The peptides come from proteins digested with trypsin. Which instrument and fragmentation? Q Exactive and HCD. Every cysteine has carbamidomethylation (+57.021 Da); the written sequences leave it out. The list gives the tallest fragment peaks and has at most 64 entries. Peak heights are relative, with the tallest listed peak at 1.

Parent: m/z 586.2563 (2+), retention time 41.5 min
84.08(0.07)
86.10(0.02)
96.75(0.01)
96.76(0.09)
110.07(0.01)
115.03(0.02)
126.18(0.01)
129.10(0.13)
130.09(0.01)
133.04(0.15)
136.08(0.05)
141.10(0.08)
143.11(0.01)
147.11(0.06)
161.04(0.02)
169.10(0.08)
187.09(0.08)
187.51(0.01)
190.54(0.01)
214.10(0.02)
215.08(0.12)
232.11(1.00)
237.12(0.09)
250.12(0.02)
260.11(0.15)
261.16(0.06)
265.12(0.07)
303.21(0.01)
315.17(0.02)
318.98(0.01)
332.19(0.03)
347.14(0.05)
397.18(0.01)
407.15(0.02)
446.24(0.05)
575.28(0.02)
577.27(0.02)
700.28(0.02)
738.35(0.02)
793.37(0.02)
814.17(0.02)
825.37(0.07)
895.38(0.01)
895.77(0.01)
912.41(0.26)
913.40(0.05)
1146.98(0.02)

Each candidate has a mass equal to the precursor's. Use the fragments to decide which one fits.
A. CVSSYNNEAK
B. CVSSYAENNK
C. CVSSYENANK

Choice C, CVSSYENANK. b and y ion matches: 7 for A, 8 for B and 10 for C.

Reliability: firm, 99%
Assignments: 84.08 [imm(K-NH3)], 129.10 [y1-H2O], 130.09 [y1-NH3], 133.04 [a1], 136.08 [imm(Y)], 147.11 [y1], 232.11 [a2], 260.11 [b2], 261.16 [y2], 315.17 [y3-NH3], 332.19 [y3], 347.14 [b3], 407.15 [int YEN], 446.24 [y4], 575.28 [y5], 738.35 [y6], 825.37 [y7], 895.38 [y8-NH3], 912.41 [y8]